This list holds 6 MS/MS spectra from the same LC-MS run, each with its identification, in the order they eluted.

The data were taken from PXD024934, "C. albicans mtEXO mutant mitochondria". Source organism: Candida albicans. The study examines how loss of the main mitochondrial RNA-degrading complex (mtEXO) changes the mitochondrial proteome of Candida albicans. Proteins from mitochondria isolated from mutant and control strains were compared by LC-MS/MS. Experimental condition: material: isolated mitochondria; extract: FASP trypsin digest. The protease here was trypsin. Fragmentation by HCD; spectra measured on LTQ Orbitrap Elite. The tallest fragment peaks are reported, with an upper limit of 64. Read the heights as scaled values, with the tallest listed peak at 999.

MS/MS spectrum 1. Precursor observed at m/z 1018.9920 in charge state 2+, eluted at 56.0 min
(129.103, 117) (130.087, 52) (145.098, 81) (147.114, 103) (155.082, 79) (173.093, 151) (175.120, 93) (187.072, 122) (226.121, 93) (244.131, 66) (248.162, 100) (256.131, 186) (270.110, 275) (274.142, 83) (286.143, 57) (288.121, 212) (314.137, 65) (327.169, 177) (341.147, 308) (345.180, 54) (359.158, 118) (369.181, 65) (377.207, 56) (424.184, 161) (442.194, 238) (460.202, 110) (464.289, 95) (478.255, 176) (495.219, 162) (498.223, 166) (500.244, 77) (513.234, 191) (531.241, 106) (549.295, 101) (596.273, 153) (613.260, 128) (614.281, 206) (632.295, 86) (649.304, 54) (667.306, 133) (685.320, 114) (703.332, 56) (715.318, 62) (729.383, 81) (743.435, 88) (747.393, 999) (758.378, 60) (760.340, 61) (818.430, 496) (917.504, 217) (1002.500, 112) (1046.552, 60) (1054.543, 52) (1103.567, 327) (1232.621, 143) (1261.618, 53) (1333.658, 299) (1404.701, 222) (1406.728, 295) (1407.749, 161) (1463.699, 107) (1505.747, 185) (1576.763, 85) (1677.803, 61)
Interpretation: DATATATATEGEVAPTATETK selected as M+1
Certainty: 99%
Elemental formula: C83H138N22O37 | Species: Candida albicans | Residues the ladder does not order: D1-A2, P15-T16
Annotated peaks: 129.10 (y1-H2O), 130.09 (y1-NH3), 145.10 (AT-CO internal), 147.11 (y1), 155.08 (AT-H2O internal), 173.09 (AT internal), 187.07 (b2), 226.12 (ATA-H2O internal), 244.13 (ATA internal), 248.16 (y2), 256.13 (TAT-H2O internal), 270.11 (b3-H2O), 274.14 (TAT internal), 286.14 (GEV internal), 288.12 (b3), 341.15 (b4-H2O), 345.18 (ATAT internal), 359.16 (b4), 377.21 (y3), 442.19 (b5-H2O), 460.20 (b5), 478.26 (y4), 513.23 (b6-H2O), 531.24 (b6), 549.30 (y5), 614.28 (b7-H2O), 632.30 (b7), 685.32 (b8-H2O), 703.33 (b8), 729.38 (y7-H2O), 747.39 (y7), 818.43 (y8), 917.50 (y9), 1046.55 (y10), 1103.57 (y11), 1232.62 (y12), 1333.66 (y13), 1404.70 (y14), 1505.75 (y15), 1576.76 (y16), 1677.80 (y17)

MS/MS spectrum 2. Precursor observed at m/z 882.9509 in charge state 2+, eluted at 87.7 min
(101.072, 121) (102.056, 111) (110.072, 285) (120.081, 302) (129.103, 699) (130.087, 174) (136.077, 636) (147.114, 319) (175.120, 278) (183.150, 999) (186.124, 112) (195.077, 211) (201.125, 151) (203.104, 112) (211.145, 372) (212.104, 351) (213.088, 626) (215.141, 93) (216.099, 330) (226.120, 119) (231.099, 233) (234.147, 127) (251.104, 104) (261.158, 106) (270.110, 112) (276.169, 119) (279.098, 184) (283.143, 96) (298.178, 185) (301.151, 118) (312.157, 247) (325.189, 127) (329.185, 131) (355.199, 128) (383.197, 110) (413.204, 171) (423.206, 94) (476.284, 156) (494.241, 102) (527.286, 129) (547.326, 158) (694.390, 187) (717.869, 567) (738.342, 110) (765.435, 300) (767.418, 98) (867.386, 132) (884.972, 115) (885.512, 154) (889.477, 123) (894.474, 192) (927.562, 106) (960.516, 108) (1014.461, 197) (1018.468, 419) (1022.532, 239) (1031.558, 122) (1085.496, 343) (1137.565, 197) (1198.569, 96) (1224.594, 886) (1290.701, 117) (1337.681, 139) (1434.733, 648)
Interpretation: ETVPISDQEAFATVTR selected as M+1
Certainty: 99%
Elemental formula: C76H122N20O28 | Species: Candida albicans | Residues the ladder does not order: E1-T2, T13-V14
Annotated peaks: 101.07 (imm Q), 102.06 (a1), 120.08 (imm F), 175.12 (y1), 203.10 (a2), 213.09 (b2-H2O), 231.10 (b2), 276.17 (y2), 298.18 (TVP internal), 312.16 (b3-H2O), 413.20 (PISD internal), 476.28 (y4), 547.33 (y5), 694.39 (y6), 717.87 (y13 2+), 765.44 (y7), 894.47 (y8), 1022.53 (y9), 1137.57 (y10), 1224.59 (y11), 1337.68 (y12), 1434.73 (y13)

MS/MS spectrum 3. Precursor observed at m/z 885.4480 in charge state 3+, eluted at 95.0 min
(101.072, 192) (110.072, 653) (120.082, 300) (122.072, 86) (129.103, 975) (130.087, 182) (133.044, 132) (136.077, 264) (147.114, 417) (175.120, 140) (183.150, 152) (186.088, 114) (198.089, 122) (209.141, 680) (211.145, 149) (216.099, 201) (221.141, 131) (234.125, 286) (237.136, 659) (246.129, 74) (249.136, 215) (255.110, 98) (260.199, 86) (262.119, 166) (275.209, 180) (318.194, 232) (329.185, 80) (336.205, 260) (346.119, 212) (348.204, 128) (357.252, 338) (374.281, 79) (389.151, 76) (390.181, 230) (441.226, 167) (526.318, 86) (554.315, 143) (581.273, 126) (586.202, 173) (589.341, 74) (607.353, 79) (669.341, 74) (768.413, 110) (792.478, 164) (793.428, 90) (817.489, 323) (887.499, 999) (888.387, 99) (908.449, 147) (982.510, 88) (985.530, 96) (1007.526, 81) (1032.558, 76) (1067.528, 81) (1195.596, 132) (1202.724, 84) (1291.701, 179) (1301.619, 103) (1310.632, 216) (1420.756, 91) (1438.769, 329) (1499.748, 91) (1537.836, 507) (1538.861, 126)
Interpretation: NFQMYHDSNSNLSGLKPISYPLK selected as M+1
Certainty: 90%
Elemental formula: C119H181N31O36S | Species: Candida albicans | Residues the ladder does not order: N1-F2, M4-Y5, H6-L12, S13-K16, P17-I18, S19-Y20
Annotated peaks: 101.07 (imm Q), 110.07 (imm H), 120.08 (imm F), 129.10 (y1-H2O), 130.09 (y1-NH3), 136.08 (imm Y), 147.11 (y1), 234.13 (a2), 260.20 (y2), 262.12 (b2), 357.25 (y3), 390.18 (b3), 589.34 (y5-H2O), 607.35 (y5), 817.49 (y7), 985.53 (y18 2+), 1202.72 (y11)

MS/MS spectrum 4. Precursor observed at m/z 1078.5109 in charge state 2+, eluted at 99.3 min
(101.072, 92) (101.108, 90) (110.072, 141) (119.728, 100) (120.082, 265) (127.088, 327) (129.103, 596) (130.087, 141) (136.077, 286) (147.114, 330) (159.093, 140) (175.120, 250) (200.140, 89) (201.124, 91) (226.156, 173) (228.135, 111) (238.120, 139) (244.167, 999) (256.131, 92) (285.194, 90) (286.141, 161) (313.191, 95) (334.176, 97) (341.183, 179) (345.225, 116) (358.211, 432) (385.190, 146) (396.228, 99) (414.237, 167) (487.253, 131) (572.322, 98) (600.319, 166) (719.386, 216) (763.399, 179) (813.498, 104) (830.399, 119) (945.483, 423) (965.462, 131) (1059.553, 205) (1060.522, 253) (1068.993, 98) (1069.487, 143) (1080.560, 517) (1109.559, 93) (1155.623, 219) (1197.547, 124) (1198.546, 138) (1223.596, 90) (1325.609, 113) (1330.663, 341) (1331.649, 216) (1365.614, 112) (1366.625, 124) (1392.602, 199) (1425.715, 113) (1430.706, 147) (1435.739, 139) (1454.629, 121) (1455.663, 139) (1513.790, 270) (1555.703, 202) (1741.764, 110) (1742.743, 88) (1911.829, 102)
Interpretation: KGVEWTEQTMSDYLENPK selected as M+1
Certainty: 99%
Elemental formula: C94H143N23O33S | Species: Candida albicans | Residues the ladder does not order: K1-V3, T9-M10, S11-D12
Annotated peaks: 101.07 (imm Q), 101.11 (a1), 129.10 (y1-H2O), 130.09 (y1-NH3), 136.08 (imm Y), 147.11 (y1), 159.09 (imm W), 226.16 (y2-H2O), 244.17 (y2), 285.19 (b3), 286.14 (GVE internal), 341.18 (y3-NH3), 358.21 (y3), 396.23 (b4-H2O), 414.24 (b4), 487.25 (y4), 572.32 (a5), 600.32 (b5), 763.40 (y6), 830.40 (b7), 965.46 (y8), 1068.99 (parent-H2O 2+), 1069.49 (parent-NH3 2+), 1197.55 (y10), 1198.55 (y10 iso1), 1325.61 (y11), 1392.60 (b12), 1454.63 (y12), 1555.70 (b13), 1741.76 (y14), 1911.83 (b16)

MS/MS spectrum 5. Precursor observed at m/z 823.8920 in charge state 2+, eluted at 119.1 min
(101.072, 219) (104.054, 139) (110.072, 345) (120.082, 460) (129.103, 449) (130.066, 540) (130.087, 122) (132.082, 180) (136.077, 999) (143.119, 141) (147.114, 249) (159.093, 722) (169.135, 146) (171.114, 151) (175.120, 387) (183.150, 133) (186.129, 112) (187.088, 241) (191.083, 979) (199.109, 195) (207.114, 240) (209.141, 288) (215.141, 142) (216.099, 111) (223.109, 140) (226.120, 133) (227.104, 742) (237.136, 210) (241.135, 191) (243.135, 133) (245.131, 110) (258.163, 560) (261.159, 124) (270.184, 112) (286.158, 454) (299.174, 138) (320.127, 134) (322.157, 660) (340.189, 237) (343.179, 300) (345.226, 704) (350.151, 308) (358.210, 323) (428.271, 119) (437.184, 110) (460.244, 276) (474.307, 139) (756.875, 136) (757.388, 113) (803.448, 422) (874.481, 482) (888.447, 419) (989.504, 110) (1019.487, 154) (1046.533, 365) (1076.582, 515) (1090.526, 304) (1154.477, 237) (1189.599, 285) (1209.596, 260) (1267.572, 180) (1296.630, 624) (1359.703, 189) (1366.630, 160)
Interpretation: YWSYGDAPFVDGIR selected as M+1
Certainty: 99%
Elemental formula: C78H104N18O22 | Species: Candida albicans | Residues the ladder does not order: Y1-W2, P8-D11, G12-I13
Annotated peaks: 120.08 (imm F), 136.08 (imm Y), 159.09 (imm W), 175.12 (y1), 322.16 (a2), 345.23 (y3), 350.15 (b2), 437.18 (b3), 803.45 (y7), 874.48 (y8), 989.50 (y9), 1046.53 (y10), 1209.60 (y11), 1296.63 (y12)

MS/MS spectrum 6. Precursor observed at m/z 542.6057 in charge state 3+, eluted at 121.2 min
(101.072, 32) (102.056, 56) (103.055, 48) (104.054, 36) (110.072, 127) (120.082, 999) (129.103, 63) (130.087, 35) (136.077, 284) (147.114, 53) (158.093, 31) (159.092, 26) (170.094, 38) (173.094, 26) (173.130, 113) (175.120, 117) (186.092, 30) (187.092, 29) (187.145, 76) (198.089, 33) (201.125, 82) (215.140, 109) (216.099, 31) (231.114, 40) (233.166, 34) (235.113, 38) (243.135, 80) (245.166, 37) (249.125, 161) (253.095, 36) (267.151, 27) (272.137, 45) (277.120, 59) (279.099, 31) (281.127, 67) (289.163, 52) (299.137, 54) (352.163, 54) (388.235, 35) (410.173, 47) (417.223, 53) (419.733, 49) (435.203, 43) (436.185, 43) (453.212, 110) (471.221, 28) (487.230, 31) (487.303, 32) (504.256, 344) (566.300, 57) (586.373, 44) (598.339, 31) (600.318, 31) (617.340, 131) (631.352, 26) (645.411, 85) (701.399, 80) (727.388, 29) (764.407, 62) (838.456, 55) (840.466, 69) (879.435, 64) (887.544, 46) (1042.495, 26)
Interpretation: FEFFDVHDVVVGGR selected as M+3
Certainty: 90%
Elemental formula: C76H107N19O21 | Species: Candida albicans | Residues the ladder does not order: F1-E2, F4-V6
Annotated peaks: 102.06 (imm E), 110.07 (imm H), 120.08 (imm F), 158.09 (y1-NH3), 175.12 (y1), 249.13 (a2), 272.14 (y3-NH3), 277.12 (b2), 289.16 (y3), 352.16 (DVH internal), 388.24 (y4), 410.17 (FFD internal), 419.73 (y8 2+), 487.30 (y5), 586.37 (y6), 600.32 (y11 2+), 701.40 (y7), 838.46 (y8)